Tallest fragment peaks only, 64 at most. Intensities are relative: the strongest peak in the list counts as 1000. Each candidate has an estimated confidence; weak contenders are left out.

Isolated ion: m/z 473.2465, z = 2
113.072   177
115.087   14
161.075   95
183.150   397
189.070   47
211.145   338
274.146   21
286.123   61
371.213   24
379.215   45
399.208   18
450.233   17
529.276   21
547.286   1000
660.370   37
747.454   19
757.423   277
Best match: GMPLPTSSR [secure, 99%]
Modifications: none; Calculated mass: 944.4750 Da; Mass error: +3.7 ppm; Share of listed intensity explained: 92%; Source protein: Transcription elongation factor A protein 2 (TCEA2, Q15560); Organism: Homo sapiens; Measured neutral mass: 944.478 Da; Order not shown by the fragments: G1-M2, T6-R9
Peak annotations: 161.075 a2 | 183.150 internal PL-CO | 189.070 b2 | 211.145 internal PL | 274.146 y5^2 | 286.123 b3 | 371.213 a4 | 379.215 y7^2 | 399.208 b4 | 450.233 y4 | 529.276 y5-H2O | 547.286 y5 | 660.370 y6 | 757.423 y7

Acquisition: The sample derives from Homo sapiens. Proteins were proteolysed with trypsin. Peptide fragmentation: HCD.